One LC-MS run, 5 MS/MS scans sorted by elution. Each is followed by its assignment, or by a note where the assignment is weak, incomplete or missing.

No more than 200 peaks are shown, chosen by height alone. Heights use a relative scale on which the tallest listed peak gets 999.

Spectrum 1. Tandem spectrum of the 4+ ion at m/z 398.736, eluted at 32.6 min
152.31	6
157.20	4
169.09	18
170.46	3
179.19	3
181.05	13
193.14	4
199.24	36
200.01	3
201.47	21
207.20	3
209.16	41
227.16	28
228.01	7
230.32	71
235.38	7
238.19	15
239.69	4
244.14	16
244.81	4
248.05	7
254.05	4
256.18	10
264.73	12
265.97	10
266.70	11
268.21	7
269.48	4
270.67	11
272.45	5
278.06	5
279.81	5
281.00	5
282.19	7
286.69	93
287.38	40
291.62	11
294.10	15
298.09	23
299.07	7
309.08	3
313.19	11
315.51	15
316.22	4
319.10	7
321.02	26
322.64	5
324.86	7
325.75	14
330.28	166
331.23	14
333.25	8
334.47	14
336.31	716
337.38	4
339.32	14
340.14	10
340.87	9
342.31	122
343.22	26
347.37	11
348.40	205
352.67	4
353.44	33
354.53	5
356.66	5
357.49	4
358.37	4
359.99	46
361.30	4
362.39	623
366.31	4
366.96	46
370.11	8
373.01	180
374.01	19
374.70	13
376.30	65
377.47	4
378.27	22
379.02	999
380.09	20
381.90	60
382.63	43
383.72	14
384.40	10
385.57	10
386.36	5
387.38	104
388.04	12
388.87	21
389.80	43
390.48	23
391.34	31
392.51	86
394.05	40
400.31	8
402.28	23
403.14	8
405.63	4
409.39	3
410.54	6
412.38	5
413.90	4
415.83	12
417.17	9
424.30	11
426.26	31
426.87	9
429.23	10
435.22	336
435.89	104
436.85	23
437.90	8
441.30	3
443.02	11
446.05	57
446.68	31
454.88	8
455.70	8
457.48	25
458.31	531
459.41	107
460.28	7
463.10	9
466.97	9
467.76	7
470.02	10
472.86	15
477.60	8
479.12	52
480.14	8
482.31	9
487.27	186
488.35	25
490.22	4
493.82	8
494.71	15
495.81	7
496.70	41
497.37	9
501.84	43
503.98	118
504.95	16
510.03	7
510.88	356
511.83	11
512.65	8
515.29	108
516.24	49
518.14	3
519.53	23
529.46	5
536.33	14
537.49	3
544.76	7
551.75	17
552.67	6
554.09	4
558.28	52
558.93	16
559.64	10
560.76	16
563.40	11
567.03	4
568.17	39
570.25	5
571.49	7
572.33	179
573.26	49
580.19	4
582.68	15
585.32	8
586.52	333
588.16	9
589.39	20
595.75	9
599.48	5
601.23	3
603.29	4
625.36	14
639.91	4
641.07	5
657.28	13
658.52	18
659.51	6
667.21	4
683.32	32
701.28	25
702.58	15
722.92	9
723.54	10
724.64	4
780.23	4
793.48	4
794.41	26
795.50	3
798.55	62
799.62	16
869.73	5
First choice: (tmt)-LDGAHAPELT(-h2o)K(tmt)
Probability correct: 0.90
Also possible: none in contention
Matched intensity: 58% | Bonds covered: 7 of 10 | Measured neutral mass: 1590.915 Da | Order not shown by the fragments: L1-D2, P7-E8, L9-T10
Fragment assignments:
  376.30 y1
  572.33 y3
  286.69 y3^2
  798.55 y5
  435.22 y6^2
  503.98 y7^2
  336.31 y7^3
  379.02 y9^3
  458.31 b2
  515.29 b3
  586.52 b4
  362.39 b5^2
  794.41 b6
  510.88 b8^2
  487.27 a3
  377.47 y1 isotope
  516.24 b3 isotope
  573.26 y3 isotope
  795.50 b6 isotope
  799.62 y5 isotope

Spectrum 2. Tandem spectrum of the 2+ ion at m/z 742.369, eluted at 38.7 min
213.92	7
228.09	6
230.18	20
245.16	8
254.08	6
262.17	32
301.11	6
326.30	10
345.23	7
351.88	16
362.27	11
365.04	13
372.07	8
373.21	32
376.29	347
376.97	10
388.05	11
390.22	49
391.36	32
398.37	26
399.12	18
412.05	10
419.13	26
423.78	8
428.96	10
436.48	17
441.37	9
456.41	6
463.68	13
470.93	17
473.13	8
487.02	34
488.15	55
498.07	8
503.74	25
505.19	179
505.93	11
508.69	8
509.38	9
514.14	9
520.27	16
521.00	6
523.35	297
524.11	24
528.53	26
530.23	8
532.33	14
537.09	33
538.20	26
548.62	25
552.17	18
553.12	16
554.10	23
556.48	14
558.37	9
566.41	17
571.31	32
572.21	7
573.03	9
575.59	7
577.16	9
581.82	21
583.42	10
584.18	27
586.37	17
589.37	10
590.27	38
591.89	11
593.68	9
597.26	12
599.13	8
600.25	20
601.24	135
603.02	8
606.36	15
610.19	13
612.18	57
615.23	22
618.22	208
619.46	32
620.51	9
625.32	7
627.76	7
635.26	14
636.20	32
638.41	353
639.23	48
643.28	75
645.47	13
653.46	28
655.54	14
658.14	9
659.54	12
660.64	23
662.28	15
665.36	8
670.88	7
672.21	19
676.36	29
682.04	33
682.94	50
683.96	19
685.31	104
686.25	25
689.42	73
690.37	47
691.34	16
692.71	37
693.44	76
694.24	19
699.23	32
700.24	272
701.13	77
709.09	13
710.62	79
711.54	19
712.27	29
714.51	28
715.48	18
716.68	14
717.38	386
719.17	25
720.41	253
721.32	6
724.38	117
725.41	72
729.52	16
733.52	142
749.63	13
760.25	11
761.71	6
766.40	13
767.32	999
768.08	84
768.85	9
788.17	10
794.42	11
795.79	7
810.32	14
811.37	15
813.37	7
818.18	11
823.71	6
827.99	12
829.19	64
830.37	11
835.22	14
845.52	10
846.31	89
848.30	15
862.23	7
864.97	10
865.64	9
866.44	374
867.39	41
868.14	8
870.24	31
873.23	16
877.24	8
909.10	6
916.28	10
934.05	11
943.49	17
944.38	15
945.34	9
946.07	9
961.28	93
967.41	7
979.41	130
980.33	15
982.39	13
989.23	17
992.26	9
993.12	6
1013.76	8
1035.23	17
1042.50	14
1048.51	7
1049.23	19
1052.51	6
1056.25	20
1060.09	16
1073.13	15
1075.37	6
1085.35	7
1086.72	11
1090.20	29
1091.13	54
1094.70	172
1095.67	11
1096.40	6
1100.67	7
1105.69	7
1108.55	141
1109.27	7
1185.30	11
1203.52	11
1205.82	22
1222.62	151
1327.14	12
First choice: NM(ox)QDLVEDFK(tmt)
Probability correct: 0.99
Also possible: none in contention
Matched intensity: 60% | Bonds covered: 9 of 9 | Measured neutral mass: 1482.723 Da | Order not shown by the fragments: none
Fragment assignments:
  376.29 y1
  523.35 y2
  638.41 y3
  767.32 y4
  866.44 y5
  979.41 y6
  1094.70 y7
  1222.62 y8
  685.31 y9^2
  262.17 b2
  390.22 b3
  505.19 b4
  618.22 b5
  717.38 b6
  846.31 b7
  961.28 b8
  1108.55 b9
  373.21 b3-NH3
  488.15 b4-NH3
  600.25 b5-H2O
  601.24 b5-NH3
  699.23 b6-H2O
  700.24 b6-NH3
  590.27 a5
  733.52 precursor-H2O^2
  639.23 y3 isotope
  701.13 b6-NH3 isotope
  867.39 y5 isotope
  980.33 y6 isotope
  1095.67 y7 isotope

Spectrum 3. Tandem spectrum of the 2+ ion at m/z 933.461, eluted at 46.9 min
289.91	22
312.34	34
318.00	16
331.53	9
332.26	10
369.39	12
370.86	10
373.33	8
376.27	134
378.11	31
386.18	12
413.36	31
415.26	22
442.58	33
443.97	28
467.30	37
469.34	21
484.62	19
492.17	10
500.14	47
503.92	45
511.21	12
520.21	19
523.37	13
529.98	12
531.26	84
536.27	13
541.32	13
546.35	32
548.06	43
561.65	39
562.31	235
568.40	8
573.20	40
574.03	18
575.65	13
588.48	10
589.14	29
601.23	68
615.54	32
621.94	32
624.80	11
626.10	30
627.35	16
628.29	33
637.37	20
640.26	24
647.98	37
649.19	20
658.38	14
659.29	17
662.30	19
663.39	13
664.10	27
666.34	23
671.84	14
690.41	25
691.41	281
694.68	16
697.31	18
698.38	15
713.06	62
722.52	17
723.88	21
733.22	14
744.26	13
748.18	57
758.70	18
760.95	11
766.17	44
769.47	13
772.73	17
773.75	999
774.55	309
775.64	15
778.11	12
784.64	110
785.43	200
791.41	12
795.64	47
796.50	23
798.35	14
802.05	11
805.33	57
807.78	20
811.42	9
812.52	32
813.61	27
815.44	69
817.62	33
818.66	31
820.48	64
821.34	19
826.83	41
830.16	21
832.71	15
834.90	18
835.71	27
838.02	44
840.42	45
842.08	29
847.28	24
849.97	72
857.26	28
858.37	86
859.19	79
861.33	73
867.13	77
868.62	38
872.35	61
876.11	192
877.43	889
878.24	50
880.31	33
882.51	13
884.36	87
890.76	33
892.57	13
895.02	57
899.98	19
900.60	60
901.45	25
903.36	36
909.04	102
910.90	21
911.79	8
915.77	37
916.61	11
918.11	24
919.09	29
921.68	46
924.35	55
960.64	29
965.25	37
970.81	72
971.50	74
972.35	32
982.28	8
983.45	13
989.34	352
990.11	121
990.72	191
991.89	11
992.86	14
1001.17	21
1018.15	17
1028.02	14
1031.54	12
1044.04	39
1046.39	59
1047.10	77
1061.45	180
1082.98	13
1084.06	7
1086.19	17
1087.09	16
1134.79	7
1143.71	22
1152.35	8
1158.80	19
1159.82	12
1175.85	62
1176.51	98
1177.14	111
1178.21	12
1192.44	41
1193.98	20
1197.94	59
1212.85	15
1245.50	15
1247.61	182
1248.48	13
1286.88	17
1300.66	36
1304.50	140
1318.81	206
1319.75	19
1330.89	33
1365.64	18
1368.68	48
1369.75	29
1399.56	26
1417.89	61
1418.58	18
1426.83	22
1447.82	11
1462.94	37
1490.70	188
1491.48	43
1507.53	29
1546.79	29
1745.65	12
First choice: M(ox)ATEVAADALGEEWK(tmt)
Probability correct: 0.99
Also possible: none in contention
Matched intensity: 49% | Bonds covered: 11 of 14 | Measured neutral mass: 1864.907 Da | Order not shown by the fragments: M1-T3, E4-V5
Fragment assignments:
  376.27 y1
  562.31 y2
  691.41 y3
  820.48 y4
  877.43 y5
  990.72 y6
  1061.45 y7
  531.26 y7^2
  1176.51 y8
  1247.61 y9
  1318.81 y10
  1546.79 y12
  773.75 y12^2
  548.06 b5
  690.41 b7
  805.33 b8
  876.11 b9
  989.34 b10
  1046.39 b11
  1304.50 b13
  1490.70 b14
  1300.66 y10-H2O
  601.23 b6-H2O
  858.37 b9-H2O
  971.50 b10-H2O
  821.34 y4 isotope
  878.24 y5 isotope
  972.35 b10-H2O isotope
  991.89 y6 isotope
  1248.48 y9 isotope
  1319.75 y10 isotope

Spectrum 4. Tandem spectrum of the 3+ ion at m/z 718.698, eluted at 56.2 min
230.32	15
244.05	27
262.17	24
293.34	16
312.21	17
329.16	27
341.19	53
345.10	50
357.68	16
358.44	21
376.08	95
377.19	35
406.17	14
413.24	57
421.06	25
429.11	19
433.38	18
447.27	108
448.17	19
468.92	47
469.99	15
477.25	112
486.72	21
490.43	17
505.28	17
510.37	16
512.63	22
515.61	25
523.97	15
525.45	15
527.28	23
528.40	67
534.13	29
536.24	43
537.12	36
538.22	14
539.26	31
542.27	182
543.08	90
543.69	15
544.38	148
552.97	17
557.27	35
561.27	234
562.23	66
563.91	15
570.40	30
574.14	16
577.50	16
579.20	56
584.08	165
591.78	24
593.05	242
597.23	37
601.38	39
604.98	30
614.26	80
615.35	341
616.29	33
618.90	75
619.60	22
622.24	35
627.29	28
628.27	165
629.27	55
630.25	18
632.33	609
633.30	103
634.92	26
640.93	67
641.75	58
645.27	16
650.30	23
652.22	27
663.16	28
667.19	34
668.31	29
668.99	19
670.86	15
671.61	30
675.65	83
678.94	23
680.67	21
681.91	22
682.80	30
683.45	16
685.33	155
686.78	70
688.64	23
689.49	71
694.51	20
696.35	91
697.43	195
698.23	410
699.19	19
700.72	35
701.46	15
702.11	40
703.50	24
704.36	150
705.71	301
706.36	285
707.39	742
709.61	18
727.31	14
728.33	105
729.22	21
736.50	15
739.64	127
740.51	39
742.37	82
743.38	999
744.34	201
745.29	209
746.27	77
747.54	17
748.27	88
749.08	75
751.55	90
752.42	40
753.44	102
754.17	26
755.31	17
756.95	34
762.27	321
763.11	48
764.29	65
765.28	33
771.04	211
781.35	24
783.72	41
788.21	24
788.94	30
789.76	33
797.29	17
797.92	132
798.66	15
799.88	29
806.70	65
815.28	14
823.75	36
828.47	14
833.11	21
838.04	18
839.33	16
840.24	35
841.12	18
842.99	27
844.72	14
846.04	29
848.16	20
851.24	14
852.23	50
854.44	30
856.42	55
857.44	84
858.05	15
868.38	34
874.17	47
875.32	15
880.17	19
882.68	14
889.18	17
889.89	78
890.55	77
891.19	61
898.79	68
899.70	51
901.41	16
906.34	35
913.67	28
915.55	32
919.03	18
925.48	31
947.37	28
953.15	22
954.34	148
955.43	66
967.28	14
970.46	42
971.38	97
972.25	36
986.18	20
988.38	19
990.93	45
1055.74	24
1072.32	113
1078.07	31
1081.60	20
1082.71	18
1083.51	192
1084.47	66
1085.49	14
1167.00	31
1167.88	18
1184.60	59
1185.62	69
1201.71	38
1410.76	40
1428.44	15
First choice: (tmt)-VWLDPNET(-h2o)NEIANANSR
Probability correct: 0.75
Also possible: (tmt)-VWLDPNETNE(-h2o)IANANSR 0.10
The peaks do not settle the modification site.
From protein: Large ribosomal subunit protein eL19 (RPL19, P84098) | Species: Homo sapiens | Measured neutral mass: 2153.072 Da
Fragment assignments (top candidate):
  262.17 y2
  376.08 y3
  447.27 y4
  561.27 y5
  632.33 y6
  745.29 y7
  706.36 y13^2
  329.16 b1
  628.27 b3
  743.38 b4
  954.34 b6
  1083.51 b7
  542.27 b7^2
  584.08 b8^2
  705.71 b10^2
  762.27 b11^2
  728.33 y7-NH3
  857.44 y8-NH3
  971.38 y9-NH3
  697.43 y13-H2O^2
  696.35 b10-H2O^2
  448.17 y4 isotope
  562.23 y5 isotope
  629.27 b3 isotope
  633.30 y6 isotope
  729.22 y7-NH3 isotope
  744.34 b4 isotope
  746.27 y7 isotope
  955.43 b6 isotope
  972.25 y9-NH3 isotope
  1084.47 b7 isotope

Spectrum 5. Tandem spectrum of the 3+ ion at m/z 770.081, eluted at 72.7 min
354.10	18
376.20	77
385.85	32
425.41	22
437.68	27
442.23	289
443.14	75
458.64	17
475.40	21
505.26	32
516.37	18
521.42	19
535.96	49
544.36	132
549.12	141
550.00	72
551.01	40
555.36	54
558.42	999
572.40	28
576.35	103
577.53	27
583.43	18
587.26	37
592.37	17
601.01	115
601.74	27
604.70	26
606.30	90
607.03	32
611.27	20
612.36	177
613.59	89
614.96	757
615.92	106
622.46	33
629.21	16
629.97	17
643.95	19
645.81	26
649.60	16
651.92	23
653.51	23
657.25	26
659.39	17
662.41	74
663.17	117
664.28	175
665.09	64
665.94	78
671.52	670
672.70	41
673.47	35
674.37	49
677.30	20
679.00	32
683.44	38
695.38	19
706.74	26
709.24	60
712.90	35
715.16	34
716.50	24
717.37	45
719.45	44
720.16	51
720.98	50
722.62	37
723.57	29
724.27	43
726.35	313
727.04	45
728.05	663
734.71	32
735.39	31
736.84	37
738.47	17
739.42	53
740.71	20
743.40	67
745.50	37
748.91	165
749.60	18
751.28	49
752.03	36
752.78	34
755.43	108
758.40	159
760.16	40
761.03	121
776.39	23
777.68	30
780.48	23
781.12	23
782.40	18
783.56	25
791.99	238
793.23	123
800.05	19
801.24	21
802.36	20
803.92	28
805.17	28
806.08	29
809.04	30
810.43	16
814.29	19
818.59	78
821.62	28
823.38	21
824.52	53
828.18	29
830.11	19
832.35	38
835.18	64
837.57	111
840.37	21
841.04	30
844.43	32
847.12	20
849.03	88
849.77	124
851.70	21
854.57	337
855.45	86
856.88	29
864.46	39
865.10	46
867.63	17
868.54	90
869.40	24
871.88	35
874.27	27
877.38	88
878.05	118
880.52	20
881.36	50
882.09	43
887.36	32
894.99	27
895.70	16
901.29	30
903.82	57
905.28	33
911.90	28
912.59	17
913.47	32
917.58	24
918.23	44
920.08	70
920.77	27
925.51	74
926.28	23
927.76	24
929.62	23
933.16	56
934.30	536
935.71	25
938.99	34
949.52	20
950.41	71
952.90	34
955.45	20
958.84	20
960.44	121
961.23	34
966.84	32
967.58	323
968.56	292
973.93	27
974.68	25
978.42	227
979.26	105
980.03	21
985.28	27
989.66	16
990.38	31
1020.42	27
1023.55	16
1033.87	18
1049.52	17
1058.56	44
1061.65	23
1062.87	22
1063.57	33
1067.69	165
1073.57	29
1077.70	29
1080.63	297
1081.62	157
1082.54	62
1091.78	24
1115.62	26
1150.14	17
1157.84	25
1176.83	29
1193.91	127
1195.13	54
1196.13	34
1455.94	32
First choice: (tmt)-GFDDEANHLLLQNGLPAVR
Probability correct: 0.99
Also possible: none in contention
Matched intensity: 51% | Bonds covered: 13 of 18 | From protein: T-complex protein 1 subunit epsilon (Cct5, P80316) | Species: Mus musculus | Measured neutral mass: 2307.221 Da | Order not shown by the fragments: G1-D4, P16-V18
Fragment assignments:
  442.23 y4
  555.36 y5
  612.36 y6
  726.35 y7
  854.57 y8
  967.58 y9
  1080.63 y10
  758.40 y14^2
  664.28 b4
  864.46 b6
  978.42 b7
  558.42 b8^2
  614.96 b9^2
  671.52 b10^2
  728.05 b11^2
  791.99 b12^2
  849.03 b13^2
  877.38 b14^2
  934.30 b15^2
  1067.69 b18^2
  960.44 b7-H2O
  868.54 b14-H2O^2
  549.12 b3 or y15^3
  443.14 y4 isotope
  665.09 b4 isotope
  855.45 y8 isotope
  979.26 b7 isotope
  1081.62 y10 isotope

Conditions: Organisms in this study: Homo sapiens and Mus musculus. Sample conditions: material: sorted blood reticulocytes; method: TMT multiplexed, SPS-MS3 with FAIMS; fraction: BPRP fraction 04. Proteins were subjected to digestion with trypsin. The method of fragmentation was CID. The fragment scans are low resolution (about ±0.5 m/z).